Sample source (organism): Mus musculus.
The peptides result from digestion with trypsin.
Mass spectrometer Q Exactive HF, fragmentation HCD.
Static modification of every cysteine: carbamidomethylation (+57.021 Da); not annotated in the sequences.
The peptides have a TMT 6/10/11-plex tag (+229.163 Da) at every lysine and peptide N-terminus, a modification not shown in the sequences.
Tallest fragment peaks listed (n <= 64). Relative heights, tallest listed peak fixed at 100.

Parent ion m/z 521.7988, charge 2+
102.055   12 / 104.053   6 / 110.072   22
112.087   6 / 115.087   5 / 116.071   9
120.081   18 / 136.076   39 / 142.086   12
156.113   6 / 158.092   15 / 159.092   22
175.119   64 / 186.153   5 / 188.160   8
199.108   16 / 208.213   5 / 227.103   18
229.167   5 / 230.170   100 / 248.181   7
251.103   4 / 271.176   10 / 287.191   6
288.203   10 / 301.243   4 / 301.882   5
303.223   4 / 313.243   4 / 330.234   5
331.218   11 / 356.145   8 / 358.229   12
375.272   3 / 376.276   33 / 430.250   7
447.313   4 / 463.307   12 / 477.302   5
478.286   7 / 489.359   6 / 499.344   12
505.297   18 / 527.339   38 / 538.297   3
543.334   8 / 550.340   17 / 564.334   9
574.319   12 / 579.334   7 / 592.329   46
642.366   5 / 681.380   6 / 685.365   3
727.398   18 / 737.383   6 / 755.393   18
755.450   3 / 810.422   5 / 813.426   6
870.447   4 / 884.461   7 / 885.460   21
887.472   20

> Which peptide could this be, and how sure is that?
{"GAFSYLR": "99%"}

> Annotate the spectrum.
175.119: y1 +R; 288.203: y2 +L; 538.297: y4 +SY; 685.365: y5 +F; 287.191: b1 +G; 358.229: b2 +A; 505.297: b3 +F; 592.329: b4 +S; 755.393: b5 +Y; 158.092: y1-NH3; 271.176: y2-NH3; 574.319: b4-H2O; 737.383: b5-H2O; 330.234: a2; 477.302: a3; 564.334: a4; 727.398: a5; 112.087: imm(R-NH3); 120.081: imm(F); 136.076: imm(Y); 230.170: tag ion